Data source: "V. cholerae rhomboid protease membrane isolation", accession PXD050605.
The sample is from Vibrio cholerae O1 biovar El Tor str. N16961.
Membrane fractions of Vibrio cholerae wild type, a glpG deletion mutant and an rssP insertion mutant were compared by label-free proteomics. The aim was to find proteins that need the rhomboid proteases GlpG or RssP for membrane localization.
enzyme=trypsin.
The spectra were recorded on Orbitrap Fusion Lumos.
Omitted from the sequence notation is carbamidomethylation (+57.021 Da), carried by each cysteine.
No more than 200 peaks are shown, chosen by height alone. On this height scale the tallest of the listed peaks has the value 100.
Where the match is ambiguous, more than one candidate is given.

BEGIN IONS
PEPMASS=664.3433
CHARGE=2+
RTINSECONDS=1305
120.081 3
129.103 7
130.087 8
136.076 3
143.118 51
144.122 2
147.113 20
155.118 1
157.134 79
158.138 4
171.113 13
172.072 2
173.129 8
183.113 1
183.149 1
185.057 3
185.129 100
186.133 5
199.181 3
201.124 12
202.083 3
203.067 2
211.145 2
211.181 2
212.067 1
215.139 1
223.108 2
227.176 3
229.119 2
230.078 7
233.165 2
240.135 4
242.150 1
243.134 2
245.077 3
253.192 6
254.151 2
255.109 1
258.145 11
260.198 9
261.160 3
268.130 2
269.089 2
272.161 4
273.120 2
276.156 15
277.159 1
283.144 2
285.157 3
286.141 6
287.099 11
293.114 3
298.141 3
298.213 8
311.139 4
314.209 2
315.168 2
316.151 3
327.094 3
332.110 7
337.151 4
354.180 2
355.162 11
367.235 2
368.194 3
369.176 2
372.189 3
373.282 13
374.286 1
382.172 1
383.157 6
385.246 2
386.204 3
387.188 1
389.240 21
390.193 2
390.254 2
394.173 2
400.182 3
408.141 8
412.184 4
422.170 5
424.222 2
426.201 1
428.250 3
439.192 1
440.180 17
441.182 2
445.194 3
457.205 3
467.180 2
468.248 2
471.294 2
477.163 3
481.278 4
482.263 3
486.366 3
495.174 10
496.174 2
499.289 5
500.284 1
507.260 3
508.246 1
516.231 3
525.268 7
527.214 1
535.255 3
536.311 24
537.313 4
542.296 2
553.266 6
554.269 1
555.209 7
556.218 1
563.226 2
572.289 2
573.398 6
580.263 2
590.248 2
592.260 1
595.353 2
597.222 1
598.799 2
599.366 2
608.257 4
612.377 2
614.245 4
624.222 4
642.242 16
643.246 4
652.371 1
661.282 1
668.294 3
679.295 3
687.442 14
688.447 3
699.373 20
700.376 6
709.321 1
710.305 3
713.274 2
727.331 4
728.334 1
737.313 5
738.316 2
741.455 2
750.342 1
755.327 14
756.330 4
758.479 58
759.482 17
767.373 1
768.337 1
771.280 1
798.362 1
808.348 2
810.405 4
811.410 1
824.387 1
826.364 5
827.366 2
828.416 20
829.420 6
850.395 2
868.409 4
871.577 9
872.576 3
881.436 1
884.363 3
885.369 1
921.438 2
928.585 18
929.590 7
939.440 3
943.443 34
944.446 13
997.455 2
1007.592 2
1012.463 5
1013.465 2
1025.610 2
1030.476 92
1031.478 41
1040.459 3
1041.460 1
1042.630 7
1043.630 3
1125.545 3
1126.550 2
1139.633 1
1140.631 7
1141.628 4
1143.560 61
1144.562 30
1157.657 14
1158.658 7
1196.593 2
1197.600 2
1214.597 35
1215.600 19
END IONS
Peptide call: IALSDEYFIEK, very strong, 99%
Modifications: none | Monoisotopic mass: 1326.6707 Da | Bond coverage: 10 of 10 | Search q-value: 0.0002 | Neutral mass: 1326.672 Da | Order not shown by the fragments: none
Peak labels:
y1+ 147.113
y2+ 276.156
y3+ 389.240
y4+ 536.311
y5+ 699.373
y6+ 828.416
y7+ 943.443
y8+ 1030.476
y9+ 1143.560
y9++ 572.289
y10+ 1214.597
b2+ 185.129
b3+ 298.213
b4+ 385.246
b8+ 939.440
y1-H2O+ 129.103
y1-NH3+ 130.087
y2-H2O+ 258.145
y6-H2O+ 810.405
y8-H2O+ 1012.463
y9-H2O+ 1125.545
y10-H2O+ 1196.593
y10-H2O++ 598.799
b4-H2O+ 367.235
b5-H2O+ 482.263
b8-H2O+ 921.438
a2+ 157.134
int(LS-CO) 173.129
int(LS-H2O) 183.113
int(SD-H2O) 185.057
int(LS) 201.124
int(SD) 203.067
int(IE-CO) 215.139
int(FI-CO) 233.165
int(IE) 243.134
int(DE) 245.077
int(ALS-H2O) 254.151
int(FI) 261.160
int(ALS) 272.161
int(YF-CO) 283.144
int(EY) 293.114
int(LSD-H2O) 298.141
int(YF) 311.139
int(LSD) 316.151
int(SDE) 332.110
int(ALSD) 387.188
int(DEY) 408.141
int(EYF-H2O) 422.170
int(YFI) 424.222
int(EYF) 440.180
int(LSDE) 445.194
int(SDEY) 495.174
int(EYFI) 553.266
int(DEYF) 555.209
Imm-F 120.081
Imm-Y 136.076
a2+ iso1 158.138
b2+ iso1 186.133
y2+ iso1 277.159
int(EYF) iso1 441.182
int(SDEY) iso1 496.174
y4+ iso1 537.313
int(EYFI) iso1 554.269
y5+ iso1 700.376
y6-H2O+ iso1 811.410
y6+ iso1 829.420
y7+ iso1 944.446
y8-H2O+ iso1 1013.465
y8+ iso1 1031.478
y9-H2O+ iso1 1126.550
y9+ iso1 1144.562
y10-H2O+ iso1 1197.600
y10+ iso1 1215.600
Looks chimeric with: GIDNGIANSILIK, charge 2, m/z 664.38; its peaks: b2+ 171.113, y2+ 260.198, b3+ 286.141, y3+ 373.282, b4+ 400.182, b5+ 457.205, y4+ 486.366, y5+ 573.398, y6+ 687.442, y7+ 758.479, y9+ 928.585, y10+ 1042.630, y11+ 1157.657